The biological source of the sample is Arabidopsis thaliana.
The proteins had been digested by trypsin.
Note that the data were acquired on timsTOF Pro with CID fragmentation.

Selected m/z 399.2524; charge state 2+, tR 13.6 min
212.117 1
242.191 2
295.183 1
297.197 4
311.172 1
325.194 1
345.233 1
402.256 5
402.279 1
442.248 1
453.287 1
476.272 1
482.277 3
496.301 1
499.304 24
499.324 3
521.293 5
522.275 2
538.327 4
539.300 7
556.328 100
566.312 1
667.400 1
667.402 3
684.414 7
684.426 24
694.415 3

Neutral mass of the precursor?
796.490 Da, calculated as (m/z − 1.00728) × 2.

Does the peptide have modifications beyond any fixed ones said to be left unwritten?
No reportable modification.

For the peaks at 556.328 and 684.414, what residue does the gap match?
The gap amounts to 128.086; the matching residue is lysine (K) at residue mass 128.095.

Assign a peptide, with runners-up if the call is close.
1) IKGPGLGR [high]

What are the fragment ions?
y3 = 345.233; y4 = 402.256; y5 = 499.304; y6 = 556.328; y7 = 684.414; b2 = 242.191; b5 = 453.287; y5-NH3 = 482.277; y6-NH3 = 539.300; y7-NH3 = 667.400; internal-GPGL = 325.194

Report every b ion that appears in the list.
b2 and b5.